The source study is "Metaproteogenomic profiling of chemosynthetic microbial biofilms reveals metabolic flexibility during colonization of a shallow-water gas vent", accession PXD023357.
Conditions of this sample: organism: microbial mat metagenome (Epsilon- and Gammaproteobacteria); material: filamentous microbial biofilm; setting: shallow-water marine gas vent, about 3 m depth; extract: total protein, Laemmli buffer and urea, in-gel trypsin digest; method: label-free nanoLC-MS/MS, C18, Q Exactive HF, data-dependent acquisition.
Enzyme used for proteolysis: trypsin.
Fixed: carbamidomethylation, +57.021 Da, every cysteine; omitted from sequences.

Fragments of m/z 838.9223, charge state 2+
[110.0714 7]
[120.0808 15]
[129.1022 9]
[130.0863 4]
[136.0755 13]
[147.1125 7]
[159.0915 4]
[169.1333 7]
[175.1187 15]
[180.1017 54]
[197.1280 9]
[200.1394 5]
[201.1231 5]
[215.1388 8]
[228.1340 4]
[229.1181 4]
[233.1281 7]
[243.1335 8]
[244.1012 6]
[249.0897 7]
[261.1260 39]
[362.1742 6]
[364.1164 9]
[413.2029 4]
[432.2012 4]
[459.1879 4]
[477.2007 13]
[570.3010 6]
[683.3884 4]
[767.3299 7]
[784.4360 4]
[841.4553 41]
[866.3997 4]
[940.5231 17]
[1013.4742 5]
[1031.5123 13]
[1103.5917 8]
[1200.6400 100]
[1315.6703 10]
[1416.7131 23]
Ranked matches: none found